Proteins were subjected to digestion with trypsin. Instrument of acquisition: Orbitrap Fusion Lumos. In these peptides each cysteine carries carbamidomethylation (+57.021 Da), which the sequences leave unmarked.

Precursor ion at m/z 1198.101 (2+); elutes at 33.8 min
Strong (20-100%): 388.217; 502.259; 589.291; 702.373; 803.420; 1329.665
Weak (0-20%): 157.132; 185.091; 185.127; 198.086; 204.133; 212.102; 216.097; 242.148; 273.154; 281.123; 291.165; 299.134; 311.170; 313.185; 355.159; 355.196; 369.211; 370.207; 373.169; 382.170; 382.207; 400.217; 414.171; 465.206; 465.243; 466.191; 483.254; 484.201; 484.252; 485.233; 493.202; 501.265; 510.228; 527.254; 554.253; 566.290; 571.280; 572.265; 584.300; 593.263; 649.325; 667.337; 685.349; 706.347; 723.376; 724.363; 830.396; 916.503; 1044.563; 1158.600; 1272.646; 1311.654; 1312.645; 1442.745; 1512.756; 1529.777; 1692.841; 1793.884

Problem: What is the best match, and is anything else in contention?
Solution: ALQSTTTYSIGNNQLTLSNPSGK
Match confidence: 99%
Other possibilities: none

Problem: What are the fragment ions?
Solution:
mz,ion
204.133,y2
291.165,y3
388.217,y4
502.259,y5
589.291,y6
702.373,y7
803.420,y8
916.503,y9
1044.563,y10
1158.600,y11
1272.646,y12
1329.665,y13
1442.745,y14
1529.777,y15
1692.841,y16
1793.884,y17
185.127,b2
313.185,b3
400.217,b4
501.265,b5
273.154,y3-H2O
370.207,y4-H2O
484.252,y5-H2O
485.233,y5-NH3
571.280,y6-H2O
572.265,y6-NH3
1311.654,y13-H2O
1312.645,y13-NH3
1512.756,y15-NH3
382.207,b4-H2O
483.254,b5-H2O
584.300,b6-H2O
685.349,b7-H2O
157.132,a2
185.091,PS internal
198.086,QS-H2O internal
212.102,NP internal
216.097,QS internal
242.148,LQ internal
281.123,SNP-H2O internal
299.134,SNP internal
414.171,GNNQ internal

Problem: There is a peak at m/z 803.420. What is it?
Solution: That peak, m/z 803.420, is y8: the last 8 residues (TLSNPSGK), charge 1+.